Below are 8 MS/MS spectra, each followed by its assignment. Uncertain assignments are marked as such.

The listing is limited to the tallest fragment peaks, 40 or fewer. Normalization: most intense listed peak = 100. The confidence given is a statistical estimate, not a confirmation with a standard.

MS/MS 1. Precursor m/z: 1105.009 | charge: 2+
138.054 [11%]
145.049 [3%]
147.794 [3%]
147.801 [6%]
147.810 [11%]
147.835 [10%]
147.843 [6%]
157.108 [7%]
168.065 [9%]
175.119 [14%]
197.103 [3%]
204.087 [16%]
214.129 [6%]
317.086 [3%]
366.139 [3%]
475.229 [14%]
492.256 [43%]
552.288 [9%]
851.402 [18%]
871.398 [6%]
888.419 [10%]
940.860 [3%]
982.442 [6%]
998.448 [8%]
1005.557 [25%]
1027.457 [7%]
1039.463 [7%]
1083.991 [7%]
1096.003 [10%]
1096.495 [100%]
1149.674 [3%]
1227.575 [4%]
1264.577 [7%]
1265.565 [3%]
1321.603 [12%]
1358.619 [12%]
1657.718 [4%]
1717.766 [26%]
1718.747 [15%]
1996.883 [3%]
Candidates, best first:
- RGPP(ox)GAP(ox)GEMGPQGPP(ox)GEP(ox)GFR (35%)
Fragment annotation:
138.054 [11%] <none>
145.049 [3%] <none>
147.794 [3%] <none>
147.801 [6%] <none>
147.810 [11%] <none>
147.835 [10%] <none>
147.843 [6%] <none>
157.108 [7%] <y1-H2O>
168.065 [9%] <none>
175.119 [14%] <y1>
197.103 [3%] <b2-NH3>
204.087 [16%] <none>
214.129 [6%] <b2>
317.086 [3%] <none>
366.139 [3%] <none>
475.229 [14%] <y4-NH3>
492.256 [43%] <y4>
552.288 [9%] <b6>
851.402 [18%] <b9>
871.398 [6%] <y8-NH3>
888.419 [10%] <y8>
940.860 [3%] <none>
982.442 [6%] <b10>
998.448 [8%] <y20^2>
1005.557 [25%] <none>
1027.457 [7%] <none>
1039.463 [7%] <b11>
1083.991 [7%] <none>
1096.003 [10%] <prec-H2O^2>
1096.495 [100%] <prec-NH3^2>
1149.674 [3%] <none>
1227.575 [4%] <y12>
1264.577 [7%] <b13>
1265.565 [3%] <none>
1321.603 [12%] <b14>
1358.619 [12%] <y13>
1657.718 [4%] <y16>
1717.766 [26%] <b18>
1718.747 [15%] <none>
1996.883 [3%] <none>

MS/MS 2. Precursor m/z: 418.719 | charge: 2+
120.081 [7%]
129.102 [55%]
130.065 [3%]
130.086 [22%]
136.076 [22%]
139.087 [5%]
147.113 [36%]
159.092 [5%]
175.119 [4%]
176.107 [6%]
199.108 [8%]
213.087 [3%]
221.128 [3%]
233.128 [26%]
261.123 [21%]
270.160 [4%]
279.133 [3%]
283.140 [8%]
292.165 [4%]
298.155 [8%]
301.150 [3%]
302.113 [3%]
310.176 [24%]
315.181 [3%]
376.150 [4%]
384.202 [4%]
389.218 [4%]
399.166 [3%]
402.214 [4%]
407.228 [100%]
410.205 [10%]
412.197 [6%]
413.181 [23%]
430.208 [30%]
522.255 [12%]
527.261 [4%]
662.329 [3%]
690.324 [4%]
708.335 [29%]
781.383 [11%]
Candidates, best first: none found

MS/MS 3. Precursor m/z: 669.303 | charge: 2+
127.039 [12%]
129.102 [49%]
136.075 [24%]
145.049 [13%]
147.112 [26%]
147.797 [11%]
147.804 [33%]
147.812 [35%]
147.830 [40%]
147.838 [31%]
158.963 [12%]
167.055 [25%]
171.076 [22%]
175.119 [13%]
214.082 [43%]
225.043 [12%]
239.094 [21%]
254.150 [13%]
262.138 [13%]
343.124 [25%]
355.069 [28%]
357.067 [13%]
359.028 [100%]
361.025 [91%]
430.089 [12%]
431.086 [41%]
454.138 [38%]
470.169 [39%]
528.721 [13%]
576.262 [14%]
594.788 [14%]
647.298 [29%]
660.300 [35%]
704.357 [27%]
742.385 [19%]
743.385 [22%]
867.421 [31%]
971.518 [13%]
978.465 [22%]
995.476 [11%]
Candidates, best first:
- (fo)-NAEQYKDQADK (85%)
Fragment annotation:
127.039 [12%] <none>
129.102 [49%] <y1-H2O>
136.075 [24%] <immonium Y>
145.049 [13%] <none>
147.112 [26%] <y1>
147.797 [11%] <none>
147.804 [33%] <none>
147.812 [35%] <none>
147.830 [40%] <none>
147.838 [31%] <none>
158.963 [12%] <none>
167.055 [25%] <none>
171.076 [22%] <none>
175.119 [13%] <none>
214.082 [43%] <b2>
225.043 [12%] <none>
239.094 [21%] <none>
254.150 [13%] <none>
262.138 [13%] <y2>
343.124 [25%] <b3>
355.069 [28%] <none>
357.067 [13%] <none>
359.028 [100%] <none>
361.025 [91%] <none>
430.089 [12%] <none>
431.086 [41%] <none>
454.138 [38%] <none>
470.169 [39%] <none>
528.721 [13%] <none>
576.262 [14%] <y5>
594.788 [14%] <none>
647.298 [29%] <none>
660.300 [35%] <prec-H2O^2>
704.357 [27%] <y6>
742.385 [19%] <none>
743.385 [22%] <none>
867.421 [31%] <y7>
971.518 [13%] <none>
978.465 [22%] <none>
995.476 [11%] <y8>

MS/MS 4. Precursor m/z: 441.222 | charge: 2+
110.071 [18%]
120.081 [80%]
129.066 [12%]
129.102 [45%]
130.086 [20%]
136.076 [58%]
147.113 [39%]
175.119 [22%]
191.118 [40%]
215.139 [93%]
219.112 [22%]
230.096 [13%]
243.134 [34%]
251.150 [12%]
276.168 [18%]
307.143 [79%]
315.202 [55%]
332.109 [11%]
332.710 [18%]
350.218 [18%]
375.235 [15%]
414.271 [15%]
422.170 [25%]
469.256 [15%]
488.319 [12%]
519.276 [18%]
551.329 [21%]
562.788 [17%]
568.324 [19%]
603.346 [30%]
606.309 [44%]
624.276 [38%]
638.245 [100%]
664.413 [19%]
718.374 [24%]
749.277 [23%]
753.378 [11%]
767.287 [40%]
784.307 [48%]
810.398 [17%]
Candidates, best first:
- AGFSS(fo)GSLK (45%)
- AGFSSGS(fo)LK (40%)
The fragments leave the site open.
Fragment annotation, assuming the first:
110.071 [18%] <none>
120.081 [80%] <immonium F>
129.066 [12%] <b2>
129.102 [45%] <y1-H2O>
130.086 [20%] <y1-NH3>
136.076 [58%] <none>
147.113 [39%] <y1>
175.119 [22%] <none>
191.118 [40%] <none>
215.139 [93%] <none>
219.112 [22%] <none>
230.096 [13%] <none>
243.134 [34%] <none>
251.150 [12%] <none>
276.168 [18%] <none>
307.143 [79%] <none>
315.202 [55%] <none>
332.109 [11%] <none>
332.710 [18%] <none>
350.218 [18%] <none>
375.235 [15%] <none>
414.271 [15%] <none>
422.170 [25%] <none>
469.256 [15%] <none>
488.319 [12%] <none>
519.276 [18%] <y5>
551.329 [21%] <none>
562.788 [17%] <none>
568.324 [19%] <none>
603.346 [30%] <none>
606.309 [44%] <y6>
624.276 [38%] <none>
638.245 [100%] <none>
664.413 [19%] <none>
718.374 [24%] <none>
749.277 [23%] <none>
753.378 [11%] <y7>
767.287 [40%] <none>
784.307 [48%] <none>
810.398 [17%] <y8>

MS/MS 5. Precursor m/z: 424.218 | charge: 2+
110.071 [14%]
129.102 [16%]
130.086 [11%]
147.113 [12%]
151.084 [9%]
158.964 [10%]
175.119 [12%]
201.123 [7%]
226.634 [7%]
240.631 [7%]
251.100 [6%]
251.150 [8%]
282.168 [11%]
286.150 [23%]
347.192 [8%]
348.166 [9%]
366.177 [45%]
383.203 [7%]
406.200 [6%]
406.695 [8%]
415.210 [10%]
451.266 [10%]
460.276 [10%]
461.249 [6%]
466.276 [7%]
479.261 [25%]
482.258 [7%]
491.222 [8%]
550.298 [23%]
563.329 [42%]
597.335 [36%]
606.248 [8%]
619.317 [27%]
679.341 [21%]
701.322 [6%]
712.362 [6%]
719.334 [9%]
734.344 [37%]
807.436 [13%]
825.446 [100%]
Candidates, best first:
- LDHLAEK with a sodium ion in place of a proton (+21.982 Da) (unlocalised) (90%)
Fragment annotation:
110.071 [14%] <immonium H>
129.102 [16%] <y1-H2O>
130.086 [11%] <y1-NH3>
147.113 [12%] <y1>
151.084 [9%] <none>
158.964 [10%] <none>
175.119 [12%] <none>
201.123 [7%] <a2>
226.634 [7%] <none>
240.631 [7%] <none>
251.100 [6%] <none>
251.150 [8%] <none>
282.168 [11%] <none>
286.150 [23%] <none>
347.192 [8%] <none>
348.166 [9%] <b3-H2O>
366.177 [45%] <b3>
383.203 [7%] <none>
406.200 [6%] <none>
406.695 [8%] <none>
415.210 [10%] <prec-H2O^2>
451.266 [10%] <a4>
460.276 [10%] <none>
461.249 [6%] <b4-H2O>
466.276 [7%] <none>
479.261 [25%] <b4>
482.258 [7%] <y4>
491.222 [8%] <none>
550.298 [23%] <b5>
563.329 [42%] <none>
597.335 [36%] <none>
606.248 [8%] <none>
619.317 [27%] <y5>
679.341 [21%] <none>
701.322 [6%] <b6>
712.362 [6%] <none>
719.334 [9%] <none>
734.344 [37%] <y6>
807.436 [13%] <none>
825.446 [100%] <none>

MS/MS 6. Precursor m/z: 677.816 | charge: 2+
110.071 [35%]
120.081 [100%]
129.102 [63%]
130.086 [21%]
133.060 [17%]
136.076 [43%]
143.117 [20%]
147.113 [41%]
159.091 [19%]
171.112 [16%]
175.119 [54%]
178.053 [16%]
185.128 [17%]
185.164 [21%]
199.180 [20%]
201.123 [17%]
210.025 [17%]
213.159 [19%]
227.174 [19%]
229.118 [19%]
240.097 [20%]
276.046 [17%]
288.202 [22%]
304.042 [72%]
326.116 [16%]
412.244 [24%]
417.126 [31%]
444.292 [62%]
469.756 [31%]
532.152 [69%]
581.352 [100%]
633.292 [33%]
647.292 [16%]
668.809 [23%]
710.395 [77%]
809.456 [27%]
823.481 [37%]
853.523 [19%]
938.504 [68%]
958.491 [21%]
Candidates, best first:
- C(pyrocam)C(cam)IDLEHGVLR (90%)
Fragment annotation:
110.071 [35%] <immonium H>
120.081 [100%] <none>
129.102 [63%] <none>
130.086 [21%] <none>
133.060 [17%] <none>
136.076 [43%] <none>
143.117 [20%] <none>
147.113 [41%] <none>
159.091 [19%] <none>
171.112 [16%] <none>
175.119 [54%] <y1>
178.053 [16%] <none>
185.128 [17%] <none>
185.164 [21%] <int VL-CO>
199.180 [20%] <none>
201.123 [17%] <int ID-CO>
210.025 [17%] <none>
213.159 [19%] <int VL>
227.174 [19%] <none>
229.118 [19%] <int ID>
240.097 [20%] <none>
276.046 [17%] <a2>
288.202 [22%] <y2>
304.042 [72%] <b2>
326.116 [16%] <none>
412.244 [24%] <y7^2>
417.126 [31%] <b3>
444.292 [62%] <y4>
469.756 [31%] <y8^2>
532.152 [69%] <b4>
581.352 [100%] <y5>
633.292 [33%] <none>
647.292 [16%] <none>
668.809 [23%] <prec-H2O^2>
710.395 [77%] <y6>
809.456 [27%] <none>
823.481 [37%] <y7>
853.523 [19%] <none>
938.504 [68%] <y8>
958.491 [21%] <none>

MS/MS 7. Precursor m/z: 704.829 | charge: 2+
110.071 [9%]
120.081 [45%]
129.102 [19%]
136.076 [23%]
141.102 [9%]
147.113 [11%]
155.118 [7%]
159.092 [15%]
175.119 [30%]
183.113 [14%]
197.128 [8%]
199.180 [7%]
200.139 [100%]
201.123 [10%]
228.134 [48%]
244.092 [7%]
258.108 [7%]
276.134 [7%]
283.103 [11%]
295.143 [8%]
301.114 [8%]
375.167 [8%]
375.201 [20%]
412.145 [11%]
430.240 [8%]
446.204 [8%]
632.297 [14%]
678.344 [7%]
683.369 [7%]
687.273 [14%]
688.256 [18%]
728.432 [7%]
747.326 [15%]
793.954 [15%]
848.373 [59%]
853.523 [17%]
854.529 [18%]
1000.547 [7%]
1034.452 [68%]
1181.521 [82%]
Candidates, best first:
- NIFWTDS(fo)NLDR (80%)
Fragment annotation:
110.071 [9%] <none>
120.081 [45%] <immonium F>
129.102 [19%] <none>
136.076 [23%] <none>
141.102 [9%] <none>
147.113 [11%] <none>
155.118 [7%] <none>
159.092 [15%] <immonium W>
175.119 [30%] <y1>
183.113 [14%] <none>
197.128 [8%] <none>
199.180 [7%] <none>
200.139 [100%] <a2>
201.123 [10%] <none>
228.134 [48%] <b2>
244.092 [7%] <none>
258.108 [7%] <none>
276.134 [7%] <none>
283.103 [11%] <none>
295.143 [8%] <none>
301.114 [8%] <none>
375.167 [8%] <none>
375.201 [20%] <b3>
412.145 [11%] <none>
430.240 [8%] <none>
446.204 [8%] <none>
632.297 [14%] <y5>
678.344 [7%] <none>
683.369 [7%] <none>
687.273 [14%] <none>
688.256 [18%] <none>
728.432 [7%] <none>
747.326 [15%] <y6>
793.954 [15%] <none>
848.373 [59%] <y7>
853.523 [17%] <none>
854.529 [18%] <none>
1000.547 [7%] <none>
1034.452 [68%] <y8>
1181.521 [82%] <y9>

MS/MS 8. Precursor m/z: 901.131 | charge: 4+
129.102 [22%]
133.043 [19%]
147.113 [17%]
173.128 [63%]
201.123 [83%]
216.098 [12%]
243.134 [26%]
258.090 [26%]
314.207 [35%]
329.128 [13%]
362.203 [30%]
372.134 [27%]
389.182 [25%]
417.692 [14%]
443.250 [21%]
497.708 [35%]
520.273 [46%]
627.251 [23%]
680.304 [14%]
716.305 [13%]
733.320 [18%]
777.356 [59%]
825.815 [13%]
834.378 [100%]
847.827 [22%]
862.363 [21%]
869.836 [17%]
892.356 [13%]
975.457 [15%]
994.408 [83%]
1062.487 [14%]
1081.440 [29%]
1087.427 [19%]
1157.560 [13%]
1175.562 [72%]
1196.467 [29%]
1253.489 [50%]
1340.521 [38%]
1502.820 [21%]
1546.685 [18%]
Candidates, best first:
- SLLESEDC(cam)KLPC(cam)NPC(cam)ATTNASGN(deam)SC(cam)GPC(cam)GTSQK (98%)
Fragment annotation:
129.102 [22%] <y1-H2O>
133.043 [19%] <immonium C(cam)>
147.113 [17%] <y1>
173.128 [63%] <a2>
201.123 [83%] <b2>
216.098 [12%] <int TN>
243.134 [26%] <int LE>
258.090 [26%] <int PC(cam)>
314.207 [35%] <b3>
329.128 [13%] <int PC(cam)A>
362.203 [30%] <y3>
372.134 [27%] <int PC(cam)N>
389.182 [25%] <y7^2>
417.692 [14%] <y8^2>
443.250 [21%] <b4>
497.708 [35%] <y9^2>
520.273 [46%] <y5>
627.251 [23%] <y12^2>
680.304 [14%] <y6>
716.305 [13%] <none>
733.320 [18%] <none>
777.356 [59%] <y7>
825.815 [13%] <none>
834.378 [100%] <y8>
847.827 [22%] <none>
862.363 [21%] <none>
869.836 [17%] <none>
892.356 [13%] <none>
975.457 [15%] <none>
994.408 [83%] <y9>
1062.487 [14%] <b9>
1081.440 [29%] <y10>
1087.427 [19%] <none>
1157.560 [13%] <b10-H2O>
1175.562 [72%] <b10>
1196.467 [29%] <y11>
1253.489 [50%] <y12>
1340.521 [38%] <y13>
1502.820 [21%] <none>
1546.685 [18%] <b13>

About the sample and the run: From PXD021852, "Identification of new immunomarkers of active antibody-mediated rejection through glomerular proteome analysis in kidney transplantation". Origin (species): Homo sapiens. The proteins had been digested by trypsin. The measurements were made on Orbitrap Fusion Lumos.